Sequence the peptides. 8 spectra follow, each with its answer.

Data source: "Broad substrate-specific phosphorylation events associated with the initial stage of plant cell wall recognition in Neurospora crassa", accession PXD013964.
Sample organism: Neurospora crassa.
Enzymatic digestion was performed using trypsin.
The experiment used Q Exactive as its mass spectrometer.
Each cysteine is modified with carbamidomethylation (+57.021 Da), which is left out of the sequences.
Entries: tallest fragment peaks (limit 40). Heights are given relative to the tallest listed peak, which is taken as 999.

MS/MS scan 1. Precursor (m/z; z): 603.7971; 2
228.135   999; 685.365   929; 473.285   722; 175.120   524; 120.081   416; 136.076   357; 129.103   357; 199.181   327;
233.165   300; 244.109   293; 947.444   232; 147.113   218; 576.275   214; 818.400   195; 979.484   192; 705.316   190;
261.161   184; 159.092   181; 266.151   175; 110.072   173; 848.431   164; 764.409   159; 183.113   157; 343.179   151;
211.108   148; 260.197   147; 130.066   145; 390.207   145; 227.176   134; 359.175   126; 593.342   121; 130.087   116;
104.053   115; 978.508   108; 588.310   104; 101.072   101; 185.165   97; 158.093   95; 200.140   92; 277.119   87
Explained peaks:
104.053	imm(M)
136.076	imm(Y)
158.093	y1-NH3
175.120	y1
200.140	a2
211.108	b2-NH3
228.135	b2
359.175	b3
473.285	y5
588.310	y6
685.365	y7
848.431	y8
979.484	y9
First choice: LNMYPDGGIAR
Match confidence: 99%
Organism: Neurospora crassa

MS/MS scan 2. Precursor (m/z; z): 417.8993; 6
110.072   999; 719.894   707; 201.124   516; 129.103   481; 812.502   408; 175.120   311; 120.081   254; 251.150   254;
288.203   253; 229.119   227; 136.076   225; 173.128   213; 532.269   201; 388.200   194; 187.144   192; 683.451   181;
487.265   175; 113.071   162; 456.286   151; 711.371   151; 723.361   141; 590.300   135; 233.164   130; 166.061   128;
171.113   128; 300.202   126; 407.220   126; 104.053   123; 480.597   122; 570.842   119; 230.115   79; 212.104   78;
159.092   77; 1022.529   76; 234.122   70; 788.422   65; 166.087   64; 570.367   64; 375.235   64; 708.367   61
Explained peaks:
104.053	imm(M)
110.072	imm(H)
120.081	b2-H2O++
173.128	internal IS-CO
175.120	y1
201.124	internal IS
212.104	internal PN
229.119	internal DI
251.150	internal LH
288.203	y2
388.200	b3
487.265	b4
532.269	y4
711.371	y12-NH3++
719.894	y12++
788.422	y13++
First choice: KQMVVDILHPNRPNISKDELR
Match confidence: 90%
Organism: Neurospora crassa

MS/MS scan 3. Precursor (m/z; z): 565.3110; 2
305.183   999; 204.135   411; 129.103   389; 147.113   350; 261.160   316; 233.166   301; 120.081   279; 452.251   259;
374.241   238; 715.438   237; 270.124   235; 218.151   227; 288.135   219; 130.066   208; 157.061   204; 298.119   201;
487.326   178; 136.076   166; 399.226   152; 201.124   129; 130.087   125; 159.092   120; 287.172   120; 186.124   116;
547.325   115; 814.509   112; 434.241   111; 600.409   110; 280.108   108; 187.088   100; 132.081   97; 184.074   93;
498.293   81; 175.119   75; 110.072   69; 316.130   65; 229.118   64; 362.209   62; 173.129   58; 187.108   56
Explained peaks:
129.103	y1-H2O
130.087	y1-NH3
147.113	y1
159.092	imm(W)
201.124	y2-NH3
218.151	y2
288.135	a2
298.119	b2-H2O
316.130	b2
374.241	y4
399.226	internal DILG
487.326	y5
600.409	y6
715.438	y7
814.509	y8
First choice: EWVDILGVAK
Match confidence: 90%
Organism: Neurospora crassa

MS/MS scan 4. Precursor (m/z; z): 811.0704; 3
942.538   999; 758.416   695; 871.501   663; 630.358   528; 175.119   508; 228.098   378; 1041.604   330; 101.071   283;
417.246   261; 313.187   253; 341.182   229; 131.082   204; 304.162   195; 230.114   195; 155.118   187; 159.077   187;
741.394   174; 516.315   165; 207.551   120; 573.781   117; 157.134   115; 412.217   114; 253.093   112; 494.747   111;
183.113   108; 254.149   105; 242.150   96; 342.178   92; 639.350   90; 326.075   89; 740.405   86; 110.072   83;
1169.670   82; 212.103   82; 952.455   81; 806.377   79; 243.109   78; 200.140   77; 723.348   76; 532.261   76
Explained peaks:
101.071	imm(Q)
110.072	imm(H)
131.082	a2
159.077	b2
175.119	y1
212.103	internal TQ-H2O
228.098	b3-H3PO4
230.114	internal TQ
242.150	internal LQ
243.109	internal QN
253.093	internal HD
304.162	y2
313.187	internal IAQ
326.075	b3
341.182	b4-H3PO4
342.178	internal QNV
412.217	b5-H3PO4
417.246	y3
516.315	y4
532.261	b11-H3PO4++
630.358	y5
639.350	b7-H3PO4
740.405	y6-H2O
741.394	y6-NH3
758.416	y6
871.501	y7
942.538	y8
1041.604	y9
1169.670	y10
First choice: SAS[+79.9663]IAQVHDTATQVALQNVIER
Match confidence: 95%
Organism: Neurospora crassa

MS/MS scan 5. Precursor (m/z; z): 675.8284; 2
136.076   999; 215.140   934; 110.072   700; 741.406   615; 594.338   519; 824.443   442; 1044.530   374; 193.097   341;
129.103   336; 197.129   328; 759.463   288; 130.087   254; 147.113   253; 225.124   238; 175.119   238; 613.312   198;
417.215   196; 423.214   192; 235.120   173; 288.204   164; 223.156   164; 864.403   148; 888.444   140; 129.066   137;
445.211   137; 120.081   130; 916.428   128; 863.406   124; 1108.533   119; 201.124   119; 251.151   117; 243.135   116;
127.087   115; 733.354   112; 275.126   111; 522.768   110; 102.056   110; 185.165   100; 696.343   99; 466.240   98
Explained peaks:
102.056	a1
120.081	imm(F)
129.066	internal GA
129.103	y1-H2O
130.087	y1-NH3
136.076	imm(Y)
147.113	y1
215.140	a2
225.124	b2-H2O
243.135	b2
445.211	b4-H2O
594.338	y5
741.406	y6
824.443	y7-CH4SO
888.444	y7
1044.530	y9-CH4SO
1108.533	y9
First choice: EIGYM[+15.9949]FGAYRK
Match confidence: 99%
Organism: Neurospora crassa

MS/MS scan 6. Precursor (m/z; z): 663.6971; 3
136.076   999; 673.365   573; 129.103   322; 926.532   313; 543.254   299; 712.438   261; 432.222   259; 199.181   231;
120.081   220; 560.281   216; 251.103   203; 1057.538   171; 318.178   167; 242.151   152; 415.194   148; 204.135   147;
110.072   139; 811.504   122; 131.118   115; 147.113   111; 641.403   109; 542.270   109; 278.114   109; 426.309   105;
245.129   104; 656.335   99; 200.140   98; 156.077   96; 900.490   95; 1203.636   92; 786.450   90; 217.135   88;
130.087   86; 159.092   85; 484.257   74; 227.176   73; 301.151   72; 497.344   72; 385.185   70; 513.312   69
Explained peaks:
129.103	y1-H2O
130.087	y1-NH3
136.076	imm(Y)
147.113	y1
199.181	internal IL-CO
204.135	y2
227.176	internal IL
242.151	internal LQ
278.114	internal YN
301.151	y3-NH3
318.178	y3
415.194	y4-NH3
426.309	b4
432.222	y4
497.344	b5
543.254	y5-NH3
560.281	y5
641.403	b7
656.335	y6-NH3
673.365	y6
712.438	b8
786.450	y7
811.504	b9
900.490	y8
926.532	b10
1203.636	b12
First choice: KLAIASGAVDYNILQNNGK
Match confidence: 99%
Organism: Neurospora crassa

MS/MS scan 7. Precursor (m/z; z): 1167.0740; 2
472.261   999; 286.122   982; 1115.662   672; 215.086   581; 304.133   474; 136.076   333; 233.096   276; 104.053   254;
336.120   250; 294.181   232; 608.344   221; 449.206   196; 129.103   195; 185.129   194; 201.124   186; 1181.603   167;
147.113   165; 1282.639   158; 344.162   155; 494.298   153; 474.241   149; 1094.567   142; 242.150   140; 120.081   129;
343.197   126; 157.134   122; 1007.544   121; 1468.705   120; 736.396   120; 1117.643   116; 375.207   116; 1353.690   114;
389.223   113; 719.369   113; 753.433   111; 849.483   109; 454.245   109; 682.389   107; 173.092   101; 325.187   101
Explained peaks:
104.053	imm(M)
120.081	imm(F)
129.103	y1-H2O
136.076	imm(Y)
147.113	y1
157.134	internal AL-CO
173.092	internal TA
185.129	internal AL
201.124	internal SL
215.086	b2-H2O
233.096	b2
242.150	internal LQ
286.122	b3-H2O
294.181	y2
304.133	b3
325.187	internal TLQ-H2O
336.120	internal GYD
343.197	internal TLQ
449.206	internal LGYD
474.241	b5
494.298	y4
608.344	y5
719.369	y6-NH3
736.396	y6
849.483	y7
1007.544	y9
1094.567	y10
1181.603	y11
1282.639	y12
1353.690	y13
1468.705	y14
First choice: MTALGYDIDATSSGTLQNSLFK
Match confidence: 99%
Organism: Neurospora crassa

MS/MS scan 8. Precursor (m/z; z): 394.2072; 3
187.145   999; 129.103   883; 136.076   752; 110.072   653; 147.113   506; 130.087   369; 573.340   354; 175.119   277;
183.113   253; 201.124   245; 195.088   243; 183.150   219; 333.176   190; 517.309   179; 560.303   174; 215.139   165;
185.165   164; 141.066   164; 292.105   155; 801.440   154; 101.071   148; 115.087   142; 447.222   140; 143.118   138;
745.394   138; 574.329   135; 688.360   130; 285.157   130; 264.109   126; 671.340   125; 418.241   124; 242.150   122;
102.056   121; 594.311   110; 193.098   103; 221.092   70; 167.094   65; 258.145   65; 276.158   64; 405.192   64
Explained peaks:
101.071	imm(Q)
102.056	imm(E)
110.072	imm(H)
129.103	y1-H2O
130.087	y1-NH3
147.113	y1
167.094	y3++
258.145	y2-H2O
276.158	y2
285.157	internal LNG
333.176	y3
447.222	y4
560.303	y5
671.340	y6-NH3
688.360	y6
801.440	y7
First choice: ANGHLQLNGEK
Match confidence: 99%
Organism: Neurospora crassa